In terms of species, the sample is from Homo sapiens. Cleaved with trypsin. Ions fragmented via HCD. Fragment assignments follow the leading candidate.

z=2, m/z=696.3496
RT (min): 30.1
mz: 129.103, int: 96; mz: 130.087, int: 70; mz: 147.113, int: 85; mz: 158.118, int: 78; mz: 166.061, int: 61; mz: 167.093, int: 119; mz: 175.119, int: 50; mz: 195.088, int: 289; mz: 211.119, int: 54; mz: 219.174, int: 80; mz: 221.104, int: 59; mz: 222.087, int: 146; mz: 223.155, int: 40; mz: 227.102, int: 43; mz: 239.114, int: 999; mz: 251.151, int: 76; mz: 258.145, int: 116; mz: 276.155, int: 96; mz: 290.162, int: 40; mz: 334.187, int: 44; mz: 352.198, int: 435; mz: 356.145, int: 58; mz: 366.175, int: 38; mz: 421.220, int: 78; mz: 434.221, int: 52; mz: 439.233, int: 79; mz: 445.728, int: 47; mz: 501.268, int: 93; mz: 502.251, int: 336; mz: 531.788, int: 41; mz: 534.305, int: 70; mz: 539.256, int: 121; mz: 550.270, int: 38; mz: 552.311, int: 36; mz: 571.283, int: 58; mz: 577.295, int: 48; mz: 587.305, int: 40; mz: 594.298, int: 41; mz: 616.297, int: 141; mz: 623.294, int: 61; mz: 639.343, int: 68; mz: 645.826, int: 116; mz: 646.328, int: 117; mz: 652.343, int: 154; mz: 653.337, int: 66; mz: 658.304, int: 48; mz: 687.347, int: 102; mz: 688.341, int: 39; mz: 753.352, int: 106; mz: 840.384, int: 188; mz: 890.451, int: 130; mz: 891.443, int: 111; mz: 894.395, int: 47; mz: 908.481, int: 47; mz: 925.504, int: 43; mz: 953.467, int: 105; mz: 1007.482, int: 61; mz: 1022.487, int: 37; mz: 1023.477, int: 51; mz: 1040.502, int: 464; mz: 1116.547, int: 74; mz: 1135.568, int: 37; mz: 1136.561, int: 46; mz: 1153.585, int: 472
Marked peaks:
* 129.103 = y1-18
* 130.087 = y1-17
* 147.113 = y1
* 211.119 = a2
* 221.104 = b2-18
* 223.155 = int. HL-28
* 227.102 = int. PE
* 239.114 = b2
* 251.151 = int. HL
* 258.145 = y2-18
* 276.155 = y2
* 334.187 = b3-18
* 352.198 = b3
* 356.145 = int. PEQ[Deamidated]
* 421.220 = b4-18
* 439.233 = b4
* 445.728 = b8^2
* 502.251 = y4
* 534.305 = b5-18
* 552.311 = b5
* 577.295 = y10^2
* 616.297 = y5
* 623.294 = b11^2
* 639.343 = b6
* 645.826 = y11^2
* 646.328 = y11^2 isotope
* 687.347 = p-18^2
* 753.352 = y6
* 840.384 = y7
* 890.451 = b8
* 953.467 = y8
* 1022.487 = y9-18
* 1023.477 = y9-17
* 1040.502 = y9
* 1116.547 = b10
* 1135.568 = y10-18
* 1136.561 = y10-17
* 1153.585 = y10
Best hit: THLSLSHNPEQ[Deamidated]K 99%
Molecular formula: C59H94N18O21 | Precursor error: +0.4 ppm | Protein match: C-1-tetrahydrofolate synthase, cytoplasmic (MTHFD1, P11586) | Residues the ladder does not order: P9-E10